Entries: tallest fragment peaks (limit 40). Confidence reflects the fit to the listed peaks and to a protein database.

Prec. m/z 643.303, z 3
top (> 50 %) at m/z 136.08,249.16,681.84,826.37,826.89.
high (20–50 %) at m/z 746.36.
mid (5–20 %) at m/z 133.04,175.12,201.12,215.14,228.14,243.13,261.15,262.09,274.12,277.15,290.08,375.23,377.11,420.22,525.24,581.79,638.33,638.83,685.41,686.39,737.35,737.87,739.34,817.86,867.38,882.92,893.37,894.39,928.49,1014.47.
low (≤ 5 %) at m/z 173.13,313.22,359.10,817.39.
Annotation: 175.12 (y_1) | 420.22 (y_4) | 893.37 (y_8) | 525.24 (y_9^2+) | 581.79 (y_10^2+) | 638.33 (y_11^2+) | 681.84 (y_12^2+) | 746.36 (y_13^2+) | 826.37 (y_14^2+) | 882.92 (y_15^2+) | 277.15 (b_2) | 737.35 (y_13-18^2+) | 817.39 (y_14-18^2+) | 817.86 (y_14-17^2+) | 249.16 (a_2) | 173.13 (int. SI-28) | 201.12 (int. SI) | 262.09 (int. C(cam)E-28) | 274.12 (int. LC(cam)) | 290.08 (int. C(cam)E) | 359.10 (int. C(cam)ES-18) | 377.11 (int. C(cam)ES) | 133.04 (imm C(cam)) | 136.08 (imm Y) | 638.83 (y_11^2+ isotope)
Shortlist:
* YLC(cam)ESIIRPC(cam)SESASR | confident, 99%
Monoisotopic mass: 1926.8928 Da | Explained intensity: 69% | Protein match: 5'-deoxynucleotidase YGK1 (YGK1, P53144) | Residues: 120-135 | Species: Saccharomyces cerevisiae | Neutral mass: 1926.887 Da

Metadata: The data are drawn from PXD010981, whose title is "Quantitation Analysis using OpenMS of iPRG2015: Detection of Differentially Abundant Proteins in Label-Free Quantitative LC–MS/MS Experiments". The sample was prepared from Saccharomyces cerevisiae. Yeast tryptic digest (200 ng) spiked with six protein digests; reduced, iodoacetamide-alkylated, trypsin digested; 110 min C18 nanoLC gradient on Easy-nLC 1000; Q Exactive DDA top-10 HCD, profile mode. Experimental condition: strain: S288c (ATCC 204508); material: tryptic digest of whole cells with spiked-in protein digests; spike-in mixture: sample 1. Proteolysis was carried out with trypsin. The measurements used Q Exactive as the mass spectrometer and HCD for fragmentation.